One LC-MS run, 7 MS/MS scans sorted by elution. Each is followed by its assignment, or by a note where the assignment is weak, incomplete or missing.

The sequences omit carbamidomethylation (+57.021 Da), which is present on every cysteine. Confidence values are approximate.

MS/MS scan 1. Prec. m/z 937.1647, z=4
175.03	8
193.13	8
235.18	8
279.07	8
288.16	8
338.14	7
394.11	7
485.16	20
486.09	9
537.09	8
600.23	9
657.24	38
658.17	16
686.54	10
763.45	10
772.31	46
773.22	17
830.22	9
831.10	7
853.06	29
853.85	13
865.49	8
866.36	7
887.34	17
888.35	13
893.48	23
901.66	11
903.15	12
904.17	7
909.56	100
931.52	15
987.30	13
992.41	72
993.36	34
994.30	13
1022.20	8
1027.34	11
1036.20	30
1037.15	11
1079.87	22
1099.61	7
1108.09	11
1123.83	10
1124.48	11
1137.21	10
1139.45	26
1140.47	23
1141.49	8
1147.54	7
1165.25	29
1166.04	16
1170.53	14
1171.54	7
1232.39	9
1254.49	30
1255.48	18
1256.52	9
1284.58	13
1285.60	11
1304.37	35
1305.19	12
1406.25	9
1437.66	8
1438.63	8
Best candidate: GPQGHQGPAGP(+15.99)P(+15.99)GPP(+15.99)GPP(+15.99)GP(+15.99)PGVSGGGYDFGYDGDFYR
ID confidence: 60%
Other candidates: GP(+15.99)QGHQGPAGPP(+15.99)GPP(+15.99)GPP(+15.99)GP(+15.99)PGVSGGGYDFGYDGDFYR [5%]; GP(+15.99)QGHQGPAGP(+15.99)PGPP(+15.99)GPP(+15.99)GPP(+15.99)GVSGGGYDFGYDGDFYR [5%]
Identified fragments for the first candidate:
175.03	8	y1
193.13	8	?
235.18	8	?
279.07	8	?
288.16	8	?
338.14	7	y2
394.11	7	?
485.16	20	y3
486.09	9	?
537.09	8	?
600.23	9	y4
657.24	38	y5
658.17	16	y5 isotope
686.54	10	?
763.45	10	?
772.31	46	y6
773.22	17	y6 isotope
830.22	9	b9
831.10	7	?
853.06	29	b19++
853.85	13	?
865.49	8	?
866.36	7	?
887.34	17	b10
888.35	13	?
893.48	23	?
901.66	11	?
903.15	12	?
904.17	7	?
909.56	100	b20++
931.52	15	?
987.30	13	?
992.41	72	y8
993.36	34	y8 isotope
994.30	13	?
1022.20	8	?
1027.34	11	?
1036.20	30	b23++
1037.15	11	?
1079.87	22	b24++
1099.61	7	?
1108.09	11	b25++
1123.83	10	?
1124.48	11	?
1137.21	10	?
1139.45	26	y9
1140.47	23	y9 isotope
1141.49	8	?
1147.54	7	?
1165.25	29	b27++
1166.04	16	?
1170.53	14	b13
1171.54	7	b13 isotope
1232.39	9	?
1254.49	30	y10
1255.48	18	y10 isotope
1256.52	9	?
1284.58	13	?
1285.60	11	?
1304.37	35	b29++
1305.19	12	?
1406.25	9	b31++
1437.66	8	b16
1438.63	8	b16 isotope

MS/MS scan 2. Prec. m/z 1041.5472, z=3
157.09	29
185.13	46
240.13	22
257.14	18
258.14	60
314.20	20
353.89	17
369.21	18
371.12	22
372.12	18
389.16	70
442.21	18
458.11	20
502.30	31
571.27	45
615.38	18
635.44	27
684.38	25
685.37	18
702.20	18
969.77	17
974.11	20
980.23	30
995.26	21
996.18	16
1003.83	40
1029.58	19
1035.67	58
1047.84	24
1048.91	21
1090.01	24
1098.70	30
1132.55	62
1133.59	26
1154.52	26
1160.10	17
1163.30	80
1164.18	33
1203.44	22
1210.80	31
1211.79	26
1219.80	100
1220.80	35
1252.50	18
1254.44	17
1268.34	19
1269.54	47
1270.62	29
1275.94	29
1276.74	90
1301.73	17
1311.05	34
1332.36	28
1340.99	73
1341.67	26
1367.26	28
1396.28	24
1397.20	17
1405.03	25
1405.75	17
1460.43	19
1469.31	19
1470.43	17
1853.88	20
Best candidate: LAEQELIETSERVQLLHSQNTSLINQK isolated at M+1
ID confidence: 65%
Other candidates: LAEQELIETSERVQ(+0.98)LLHSQNTSLINQK [10%]
Identified fragments for the first candidate:
157.09	29	a2
185.13	46	b2
240.13	22	?
257.14	18	y2-H2O
258.14	60	y2-NH3
314.20	20	b3
353.89	17	?
369.21	18	?
371.12	22	y3-H2O
372.12	18	?
389.16	70	y3
442.21	18	b4
458.11	20	?
502.30	31	y4
571.27	45	b5
615.38	18	y5
635.44	27	y11++
684.38	25	b6
685.37	18	?
702.20	18	?
969.77	17	?
974.11	20	?
980.23	30	?
995.26	21	?
996.18	16	?
1003.83	40	y26+++
1029.58	19	?
1035.67	58	?
1047.84	24	?
1048.91	21	?
1090.01	24	?
1098.70	30	y19++
1132.55	62	y10
1133.59	26	y10 isotope
1154.52	26	?
1160.10	17	b20++
1163.30	80	y20++
1164.18	33	?
1203.44	22	?
1210.80	31	b21++
1211.79	26	?
1219.80	100	y21++
1220.80	35	?
1252.50	18	?
1254.44	17	b22++
1268.34	19	?
1269.54	47	y11
1270.62	29	y11 isotope
1275.94	29	?
1276.74	90	?
1301.73	17	b23-H2O++
1311.05	34	b23++
1332.36	28	?
1340.99	73	y23++
1341.67	26	?
1367.26	28	b24++
1396.28	24	?
1397.20	17	?
1405.03	25	y24++
1405.75	17	?
1460.43	19	y25-H2O++
1469.31	19	y25++
1470.43	17	?
1853.88	20	?

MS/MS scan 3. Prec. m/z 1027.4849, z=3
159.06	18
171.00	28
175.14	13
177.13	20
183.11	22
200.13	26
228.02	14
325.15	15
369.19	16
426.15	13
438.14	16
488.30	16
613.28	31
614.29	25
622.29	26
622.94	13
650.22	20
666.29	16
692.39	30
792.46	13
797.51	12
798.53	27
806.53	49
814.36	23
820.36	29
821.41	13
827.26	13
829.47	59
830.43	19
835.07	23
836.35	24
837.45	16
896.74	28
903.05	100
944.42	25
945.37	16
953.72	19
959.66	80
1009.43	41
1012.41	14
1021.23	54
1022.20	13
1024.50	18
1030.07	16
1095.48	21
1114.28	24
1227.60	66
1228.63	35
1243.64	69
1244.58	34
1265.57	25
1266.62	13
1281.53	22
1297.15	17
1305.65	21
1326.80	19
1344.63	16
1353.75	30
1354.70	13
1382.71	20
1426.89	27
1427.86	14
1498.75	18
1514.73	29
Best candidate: GFP(+15.99)GP(+15.99)PGPDGLP(+15.99)GSMGPP(+15.99)GTP(+15.99)SVDHGFLVTR
ID confidence: 10%
Other candidates: GFP(+15.99)GP(+15.99)P(+15.99)GPDGLPGSMGPP(+15.99)GTP(+15.99)SVDHGFLVTR [10%]; GFP(+15.99)GPPGP(+15.99)DGLP(+15.99)GSMGPP(+15.99)GTP(+15.99)SVDHGFLVTR [10%]
Identified fragments for the first candidate:
159.06	18	?
171.00	28	?
175.14	13	y1
177.13	20	a2
183.11	22	?
200.13	26	?
228.02	14	?
325.15	15	?
369.19	16	?
426.15	13	?
438.14	16	?
488.30	16	y4
613.28	31	?
614.29	25	?
622.29	26	y11++
622.94	13	?
650.22	20	?
666.29	16	?
692.39	30	y6
792.46	13	?
797.51	12	y15-H2O++
798.53	27	?
806.53	49	y15++
814.36	23	?
820.36	29	?
821.41	13	?
827.26	13	?
829.47	59	y7
830.43	19	y7 isotope
835.07	23	y16++
836.35	24	b9-H2O
837.45	16	b9-H2O isotope
896.74	28	?
903.05	100	y27+++
944.42	25	y8 or y18++
945.37	16	?
953.72	19	?
959.66	80	y29+++
1009.43	41	?
1012.41	14	?
1021.23	54	?
1022.20	13	?
1024.50	18	b11
1030.07	16	?
1095.48	21	?
1114.28	24	y22++
1227.60	66	?
1228.63	35	?
1243.64	69	y11
1244.58	34	y11 isotope
1265.57	25	?
1266.62	13	?
1281.53	22	b14
1297.15	17	y26++ or b27++
1305.65	21	?
1326.80	19	?
1344.63	16	y12
1353.75	30	y27++ or b28++
1354.70	13	?
1382.71	20	?
1426.89	27	?
1427.86	14	?
1498.75	18	?
1514.73	29	y14

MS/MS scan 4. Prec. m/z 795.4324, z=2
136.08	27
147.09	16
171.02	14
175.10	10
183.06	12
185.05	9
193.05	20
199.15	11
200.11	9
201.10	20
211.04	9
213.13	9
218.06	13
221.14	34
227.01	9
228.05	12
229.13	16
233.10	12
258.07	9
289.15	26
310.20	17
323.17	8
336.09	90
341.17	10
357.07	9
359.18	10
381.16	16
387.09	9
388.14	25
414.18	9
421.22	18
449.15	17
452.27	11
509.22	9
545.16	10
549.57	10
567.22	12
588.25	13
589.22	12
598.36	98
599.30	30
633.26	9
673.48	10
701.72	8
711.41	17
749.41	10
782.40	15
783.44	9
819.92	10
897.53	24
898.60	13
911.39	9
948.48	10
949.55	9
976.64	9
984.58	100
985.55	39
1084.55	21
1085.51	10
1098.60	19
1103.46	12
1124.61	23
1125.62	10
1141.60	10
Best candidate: GYDLRSDAIPIVAAK isolated at M+1
ID confidence: 90%
Other candidates: none
Calculated mass: 1587.8621 Da
Source protein: Nebulin (NEB, P20929)
Species: Homo sapiens
Identified fragments:
136.08	27	Imm-Y
147.09	16	y1
171.02	14	?
175.10	10	?
183.06	12	?
185.05	9	?
193.05	20	a2
199.15	11	?
200.11	9	?
201.10	20	y2-NH3
211.04	9	?
213.13	9	?
218.06	13	y2
221.14	34	b2
227.01	9	?
228.05	12	?
229.13	16	?
233.10	12	?
258.07	9	?
289.15	26	y3
310.20	17	?
323.17	8	?
336.09	90	b3
341.17	10	?
357.07	9	?
359.18	10	?
381.16	16	?
387.09	9	?
388.14	25	y4
414.18	9	?
421.22	18	a4
449.15	17	b4
452.27	11	?
509.22	9	?
545.16	10	?
549.57	10	?
567.22	12	?
588.25	13	b5-NH3
589.22	12	?
598.36	98	y6
599.30	30	y6 isotope
633.26	9	?
673.48	10	?
701.72	8	?
711.41	17	y7
749.41	10	?
782.40	15	y8
783.44	9	y8 isotope
819.92	10	?
897.53	24	y9
898.60	13	y9 isotope
911.39	9	?
948.48	10	?
949.55	9	?
976.64	9	?
984.58	100	y10
985.55	39	y10 isotope
1084.55	21	?
1085.51	10	?
1098.60	19	?
1103.46	12	?
1124.61	23	?
1125.62	10	?
1141.60	10	?

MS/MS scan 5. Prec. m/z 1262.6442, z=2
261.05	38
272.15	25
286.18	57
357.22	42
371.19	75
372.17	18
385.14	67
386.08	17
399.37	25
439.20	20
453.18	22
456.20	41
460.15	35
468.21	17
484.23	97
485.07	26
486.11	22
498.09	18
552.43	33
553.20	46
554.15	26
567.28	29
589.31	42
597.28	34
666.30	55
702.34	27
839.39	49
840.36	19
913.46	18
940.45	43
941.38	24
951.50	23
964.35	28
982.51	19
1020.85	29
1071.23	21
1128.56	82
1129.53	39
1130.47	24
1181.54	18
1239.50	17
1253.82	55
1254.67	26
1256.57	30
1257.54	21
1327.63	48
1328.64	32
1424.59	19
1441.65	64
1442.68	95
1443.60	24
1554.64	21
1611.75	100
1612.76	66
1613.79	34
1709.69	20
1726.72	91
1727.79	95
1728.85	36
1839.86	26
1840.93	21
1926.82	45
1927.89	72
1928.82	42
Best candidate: IGDVVLSIDGIN(+0.98)AQGMTHLEAQNK
ID confidence: 55%
Other candidates: IGDVVLSIDGINAQGMTHLEAQNK isolated at M+1 [25%]; IGDVVLSIDGINAQ(+0.98)GMTHLEAQNK [10%]
Source protein: PDZ and LIM domain protein 5 (PDLIM5, Q96HC4)
Species: Homo sapiens
Identified fragments for the first candidate:
261.05	38	y2
272.15	25	?
286.18	57	b3
357.22	42	a4
371.19	75	y3-H2O
372.17	18	?
385.14	67	b4
386.08	17	b4 isotope
399.37	25	?
439.20	20	?
453.18	22	?
456.20	41	?
460.15	35	y4
468.21	17	?
484.23	97	b5
485.07	26	b5 isotope
486.11	22	?
498.09	18	?
552.43	33	?
553.20	46	?
554.15	26	?
567.28	29	?
589.31	42	y5
597.28	34	b6
666.30	55	b7-H2O
702.34	27	y6
839.39	49	y7
840.36	19	y7 isotope
913.46	18	?
940.45	43	y8
941.38	24	y8 isotope
951.50	23	b10-H2O
964.35	28	y18++
982.51	19	?
1020.85	29	y19++
1071.23	21	?
1128.56	82	y10
1129.53	39	y10 isotope
1130.47	24	?
1181.54	18	?
1239.50	17	y11-NH3
1253.82	55	p-H2O++
1254.67	26	?
1256.57	30	y11
1257.54	21	y11 isotope
1327.63	48	y12
1328.64	32	y12 isotope
1424.59	19	y13-H2O
1441.65	64	?
1442.68	95	y13
1443.60	24	y13 isotope
1554.64	21	?
1611.75	100	?
1612.76	66	y15
1613.79	34	y15 isotope
1709.69	20	y16-H2O
1726.72	91	?
1727.79	95	y16
1728.85	36	y16 isotope
1839.86	26	?
1840.93	21	?
1926.82	45	?
1927.89	72	y18
1928.82	42	y18 isotope

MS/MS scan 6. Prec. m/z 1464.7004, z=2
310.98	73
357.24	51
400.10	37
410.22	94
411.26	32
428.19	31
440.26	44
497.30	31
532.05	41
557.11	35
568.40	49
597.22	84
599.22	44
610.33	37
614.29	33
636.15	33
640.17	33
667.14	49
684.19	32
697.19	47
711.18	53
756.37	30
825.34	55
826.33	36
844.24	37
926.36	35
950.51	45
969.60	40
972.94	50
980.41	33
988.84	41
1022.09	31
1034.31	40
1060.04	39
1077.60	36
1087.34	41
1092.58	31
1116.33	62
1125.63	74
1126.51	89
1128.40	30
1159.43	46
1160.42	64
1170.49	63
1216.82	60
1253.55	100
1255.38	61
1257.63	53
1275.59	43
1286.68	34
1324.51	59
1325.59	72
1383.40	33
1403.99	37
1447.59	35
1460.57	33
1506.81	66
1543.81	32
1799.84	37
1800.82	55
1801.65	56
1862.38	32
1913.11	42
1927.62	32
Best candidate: EVQAEAGASATLSCEVAQAQTEVTWYK isolated at M+1
ID confidence: 90%
Other candidates: none
Calculated mass: 2926.3655 Da
Source protein: Obscurin (OBSCN, Q5VST9)
Species: Homo sapiens
Identified fragments:
310.98	73	?
357.24	51	b3
400.10	37	?
410.22	94	?
411.26	32	?
428.19	31	b4
440.26	44	?
497.30	31	?
532.05	41	?
557.11	35	b5
568.40	49	?
597.22	84	y4
599.22	44	?
610.33	37	?
614.29	33	?
636.15	33	?
640.17	33	?
667.14	49	?
684.19	32	?
697.19	47	?
711.18	53	?
756.37	30	b8
825.34	55	y6
826.33	36	y6 isotope
844.24	37	?
926.36	35	y7
950.51	45	?
969.60	40	?
972.94	50	?
980.41	33	?
988.84	41	?
1022.09	31	?
1034.31	40	?
1060.04	39	?
1077.60	36	?
1087.34	41	?
1092.58	31	?
1116.33	62	?
1125.63	74	y9
1126.51	89	?
1128.40	30	b12
1159.43	46	?
1160.42	64	?
1170.49	63	?
1216.82	60	?
1253.55	100	y10
1255.38	61	?
1257.63	53	?
1275.59	43	?
1286.68	34	?
1324.51	59	y11
1325.59	72	?
1383.40	33	?
1403.99	37	?
1447.59	35	?
1460.57	33	?
1506.81	66	?
1543.81	32	?
1799.84	37	y15
1800.82	55	?
1801.65	56	?
1862.38	32	?
1913.11	42	?
1927.62	32	?

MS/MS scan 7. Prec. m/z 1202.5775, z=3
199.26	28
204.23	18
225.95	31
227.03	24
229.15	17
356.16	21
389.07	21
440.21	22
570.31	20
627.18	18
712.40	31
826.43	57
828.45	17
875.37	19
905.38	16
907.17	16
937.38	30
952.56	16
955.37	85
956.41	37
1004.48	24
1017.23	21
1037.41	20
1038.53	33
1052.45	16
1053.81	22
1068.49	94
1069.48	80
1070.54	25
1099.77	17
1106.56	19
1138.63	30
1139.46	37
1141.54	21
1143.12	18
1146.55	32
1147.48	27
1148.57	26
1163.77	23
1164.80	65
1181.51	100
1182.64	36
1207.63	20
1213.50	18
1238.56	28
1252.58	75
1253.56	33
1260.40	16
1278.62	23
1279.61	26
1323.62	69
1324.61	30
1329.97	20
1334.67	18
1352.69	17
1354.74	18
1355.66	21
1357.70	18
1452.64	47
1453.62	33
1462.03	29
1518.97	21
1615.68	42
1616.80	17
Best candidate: LLGGQTSYQSAGDPKEDELYEAAIIETNCIYR isolated at M+1
ID confidence: 85%
Other candidates: none
Calculated mass: 3603.7039 Da
Source protein: Supervillin (SVIL, O95425)
Species: Homo sapiens
Identified fragments:
199.26	28	?
204.23	18	?
225.95	31	?
227.03	24	?
229.15	17	?
356.16	21	?
389.07	21	?
440.21	22	?
570.31	20	b6
627.18	18	?
712.40	31	?
826.43	57	y6
828.45	17	?
875.37	19	?
905.38	16	?
907.17	16	?
937.38	30	y7-H2O
952.56	16	?
955.37	85	y7
956.41	37	y7 isotope
1004.48	24	?
1017.23	21	?
1037.41	20	?
1038.53	33	?
1052.45	16	?
1053.81	22	?
1068.49	94	y8
1069.48	80	y8 isotope
1070.54	25	?
1099.77	17	?
1106.56	19	b11 or y18-H2O++
1138.63	30	?
1139.46	37	?
1141.54	21	b21++
1143.12	18	?
1146.55	32	?
1147.48	27	?
1148.57	26	?
1163.77	23	?
1164.80	65	y31+++
1181.51	100	y9
1182.64	36	y9 isotope
1207.63	20	?
1213.50	18	?
1238.56	28	?
1252.58	75	y10
1253.56	33	y10 isotope
1260.40	16	?
1278.62	23	b13
1279.61	26	?
1323.62	69	y11
1324.61	30	y11 isotope
1329.97	20	?
1334.67	18	?
1352.69	17	?
1354.74	18	?
1355.66	21	?
1357.70	18	?
1452.64	47	y12
1453.62	33	y12 isotope
1462.03	29	?
1518.97	21	?
1615.68	42	y13
1616.80	17	y13 isotope

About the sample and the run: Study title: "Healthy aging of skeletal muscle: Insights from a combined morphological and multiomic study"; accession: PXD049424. The sample was taken from Homo sapiens. Cryosections lysed in SDS buffer with sonication, reduced (TCEP), alkylated (IAA), S-Trap trypsin digestion; nano-LC C18 120 min gradient, DIA acquisition on Orbitrap with iRT standards; MaxQuant library-based LFQ. The sample: material: skeletal muscle biopsy; clinical group: healthy (no neuromuscular disorder); extract: whole tissue protein lysate, tryptic digest. enzyme=trypsin. Fragmentation: HCD; instrument: Orbitrap Fusion Lumos. Expect fragment mass errors of up to 0.5 m/z.